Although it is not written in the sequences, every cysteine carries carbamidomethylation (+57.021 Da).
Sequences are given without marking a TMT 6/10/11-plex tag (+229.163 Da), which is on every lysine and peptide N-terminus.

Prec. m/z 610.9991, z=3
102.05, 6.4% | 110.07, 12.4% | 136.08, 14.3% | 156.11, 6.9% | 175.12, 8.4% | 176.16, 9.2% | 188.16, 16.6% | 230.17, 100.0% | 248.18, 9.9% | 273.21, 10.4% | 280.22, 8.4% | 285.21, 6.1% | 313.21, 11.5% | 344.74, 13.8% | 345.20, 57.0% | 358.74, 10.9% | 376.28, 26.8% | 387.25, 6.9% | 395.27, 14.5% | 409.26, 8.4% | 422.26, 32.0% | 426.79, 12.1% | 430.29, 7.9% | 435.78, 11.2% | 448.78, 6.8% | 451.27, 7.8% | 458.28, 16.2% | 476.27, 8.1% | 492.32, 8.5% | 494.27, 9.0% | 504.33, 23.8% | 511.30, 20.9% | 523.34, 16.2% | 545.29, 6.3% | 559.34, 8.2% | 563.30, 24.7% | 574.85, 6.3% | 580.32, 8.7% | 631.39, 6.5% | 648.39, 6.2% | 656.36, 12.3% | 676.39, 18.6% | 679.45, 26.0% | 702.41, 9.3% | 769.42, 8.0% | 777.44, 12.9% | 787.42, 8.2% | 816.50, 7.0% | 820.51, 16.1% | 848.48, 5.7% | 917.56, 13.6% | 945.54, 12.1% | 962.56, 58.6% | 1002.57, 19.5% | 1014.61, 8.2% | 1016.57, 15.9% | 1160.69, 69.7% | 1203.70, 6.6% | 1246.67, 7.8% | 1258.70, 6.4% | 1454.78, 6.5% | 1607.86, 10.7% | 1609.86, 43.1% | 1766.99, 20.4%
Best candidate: M(ox)YSIEPADRFK, near certain
Modified residues: oxidation on M1
Elemental formula: C77[13C]8H133N17[15N]2O23S
Error: +0.2 ppm
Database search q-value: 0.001
Protein: Ubiquitin-like modifier-activating enzyme 6 (UBA6, A0AVT1)
Position in protein: 872-882
Taxon: Homo sapiens
Measured neutral mass: 1829.975 Da
Order not fixed by the main ion series: Y2-E5, P6-D8
What each peak is: E immonium = 102.05; Y immonium = 136.08; whole tag = 230.17; y1 = 376.28; b2-CH4SO = 476.27; y2 = 523.34; b3-CH4SO = 563.30; b4-CH4SO = 676.39; y3 = 679.45; y4-NH3 = 777.44; y5-NH3 = 848.48; y6-NH3 = 945.54; y6 = 962.56; y10 = 1454.78

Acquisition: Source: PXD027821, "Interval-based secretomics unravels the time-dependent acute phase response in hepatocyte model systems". The sample was taken from Homo sapiens. Conditions of this sample: material: secretome (cell culture supernatant). Proteins were proteolysed with trypsin. Data acquired on Q Exactive.